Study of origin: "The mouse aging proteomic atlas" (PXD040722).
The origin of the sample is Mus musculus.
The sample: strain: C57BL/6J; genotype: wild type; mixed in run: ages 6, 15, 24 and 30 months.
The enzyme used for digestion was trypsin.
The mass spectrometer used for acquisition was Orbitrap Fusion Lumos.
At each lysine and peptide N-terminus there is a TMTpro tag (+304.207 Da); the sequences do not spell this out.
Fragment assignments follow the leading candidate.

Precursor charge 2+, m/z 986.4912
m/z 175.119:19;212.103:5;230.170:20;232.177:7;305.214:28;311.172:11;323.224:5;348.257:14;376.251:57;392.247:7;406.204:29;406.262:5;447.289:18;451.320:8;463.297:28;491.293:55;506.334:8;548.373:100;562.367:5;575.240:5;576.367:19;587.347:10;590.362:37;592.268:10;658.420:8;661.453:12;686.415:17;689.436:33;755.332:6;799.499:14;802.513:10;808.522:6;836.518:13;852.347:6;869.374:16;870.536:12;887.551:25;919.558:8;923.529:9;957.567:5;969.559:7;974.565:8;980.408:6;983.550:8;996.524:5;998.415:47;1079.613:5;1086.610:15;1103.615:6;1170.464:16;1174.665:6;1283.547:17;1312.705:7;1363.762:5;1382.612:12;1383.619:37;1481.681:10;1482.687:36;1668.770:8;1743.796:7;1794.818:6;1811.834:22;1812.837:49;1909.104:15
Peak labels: 175.119: y_1; 406.204: y_4; 592.268: y_6; 755.332: y_7; 869.374: y_8; 998.415: y_9; 1170.464: y_11; 1283.547: y_12; 1382.612: y_13; 1481.681: y_14; 491.293: b_1; 590.362: b_2; 689.436: b_3; 802.513: b_4; 974.565: b_6; 1103.615: b_7; 575.240: y_6-NH3; 852.347: y_8-NH3; 980.408: y_9-H2O; 463.297: a_1; 562.367: a_2; 305.214: intact tag
Matches:
* WVVIGDENYGEGSSR (prob. 99%)
Mass error: +1.0 ppm | Bonds covered: 10 of 14 | Protein match: Aconitate hydratase, mitochondrial (Aco2, Q99KI0) | Position in protein: 657-671 | Taxon: Mus musculus | Precursor neutral mass: 1970.968 Da | Order not shown by the fragments: G5-D6, G10-E11, G12-S14